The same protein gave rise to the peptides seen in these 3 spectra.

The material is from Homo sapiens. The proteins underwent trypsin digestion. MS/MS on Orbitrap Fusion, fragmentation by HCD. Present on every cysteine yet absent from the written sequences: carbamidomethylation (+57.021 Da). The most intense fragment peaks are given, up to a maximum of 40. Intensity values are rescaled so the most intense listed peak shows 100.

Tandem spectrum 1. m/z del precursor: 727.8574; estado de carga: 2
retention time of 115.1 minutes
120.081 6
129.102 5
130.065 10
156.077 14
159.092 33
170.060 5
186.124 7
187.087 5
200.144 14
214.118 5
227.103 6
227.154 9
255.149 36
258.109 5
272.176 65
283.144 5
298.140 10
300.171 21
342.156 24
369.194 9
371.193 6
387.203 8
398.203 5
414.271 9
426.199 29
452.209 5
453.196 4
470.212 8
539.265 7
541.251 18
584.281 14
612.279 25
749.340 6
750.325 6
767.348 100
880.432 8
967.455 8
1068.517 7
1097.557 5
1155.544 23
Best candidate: WLSTSIPEAQWH, probability 0.99
Marked peaks:
120.081 6 ?
129.102 5 ?
130.065 10 ?
156.077 14 y1
159.092 33 Imm-W
170.060 5 ?
186.124 7 ?
187.087 5 ?
200.144 14 ?
214.118 5 ?
227.103 6 int(PE)
227.154 9 ?
255.149 36 ?
258.109 5 ?
272.176 65 a2
283.144 5 ?
298.140 10 int(PEA)
300.171 21 b2
342.156 24 y2
369.194 9 b3-H2O
371.193 6 ?
387.203 8 b3
398.203 5 ?
414.271 9 ?
426.199 29 int(PEAQ)
452.209 5 ?
453.196 4 ?
470.212 8 y3
539.265 7 ?
541.251 18 y4
584.281 14 ?
612.279 25 int(PEAQW)
749.340 6 y6-H2O
750.325 6 y6-NH3
767.348 100 y6
880.432 8 y7
967.455 8 y8
1068.517 7 y9
1097.557 5 ?
1155.544 23 y10

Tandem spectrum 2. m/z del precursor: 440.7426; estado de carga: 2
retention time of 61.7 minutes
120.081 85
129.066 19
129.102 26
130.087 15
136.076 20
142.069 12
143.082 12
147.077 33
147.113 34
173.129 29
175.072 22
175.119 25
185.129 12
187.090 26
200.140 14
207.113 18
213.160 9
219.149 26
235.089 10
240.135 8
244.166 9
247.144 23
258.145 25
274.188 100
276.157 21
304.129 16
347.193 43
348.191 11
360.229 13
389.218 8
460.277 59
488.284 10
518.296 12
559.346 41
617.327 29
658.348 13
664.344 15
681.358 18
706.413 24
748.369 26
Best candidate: SSFVLAEK, probability 0.99
Marked peaks:
120.081 85 Imm-F
129.066 19 ?
129.102 26 y1-H2O
130.087 15 y1-NH3
136.076 20 ?
142.069 12 ?
143.082 12 ?
147.077 33 a2
147.113 34 y1
173.129 29 ?
175.072 22 b2
175.119 25 ?
185.129 12 int(LA)
187.090 26 ?
200.140 14 ?
207.113 18 ?
213.160 9 int(VL)
219.149 26 int(FV-CO)
235.089 10 ?
240.135 8 ?
244.166 9 ?
247.144 23 int(FV)
258.145 25 y2-H2O
274.188 100 ?
276.157 21 y2
304.129 16 b3-H2O
347.193 43 y3
348.191 11 ?
360.229 13 int(FVL)
389.218 8 ?
460.277 59 y4
488.284 10 ?
518.296 12 ?
559.346 41 y5
617.327 29 ?
658.348 13 ?
664.344 15 ?
681.358 18 ?
706.413 24 y6
748.369 26 ?

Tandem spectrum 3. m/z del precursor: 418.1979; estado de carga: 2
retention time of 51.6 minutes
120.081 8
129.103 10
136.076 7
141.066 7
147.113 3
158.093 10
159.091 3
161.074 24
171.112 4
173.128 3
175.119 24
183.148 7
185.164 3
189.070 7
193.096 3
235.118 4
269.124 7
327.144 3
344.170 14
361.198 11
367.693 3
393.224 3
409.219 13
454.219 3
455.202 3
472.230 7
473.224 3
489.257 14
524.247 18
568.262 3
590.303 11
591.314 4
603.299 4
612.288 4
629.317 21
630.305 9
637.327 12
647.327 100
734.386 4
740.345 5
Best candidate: GMGTQWR, probability 0.99
Marked peaks:
120.081 8 ?
129.103 10 ?
136.076 7 ?
141.066 7 ?
147.113 3 ?
158.093 10 y1-NH3
159.091 3 Imm-W
161.074 24 a2
171.112 4 ?
173.128 3 ?
175.119 24 y1
183.148 7 ?
185.164 3 ?
189.070 7 b2
193.096 3 ?
235.118 4 ?
269.124 7 ?
327.144 3 ?
344.170 14 y2-NH3
361.198 11 y2
367.693 3 ?
393.224 3 ?
409.219 13 ?
454.219 3 ?
455.202 3 ?
472.230 7 y3-NH3
473.224 3 ?
489.257 14 y3
524.247 18 ?
568.262 3 ?
590.303 11 y4
591.314 4 ?
603.299 4 ?
612.288 4 ?
629.317 21 y5-H2O
630.305 9 y5-NH3
637.327 12 ?
647.327 100 y5
734.386 4 ?
740.345 5 ?

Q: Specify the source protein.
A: Fatty acid synthase (FASN, P49327).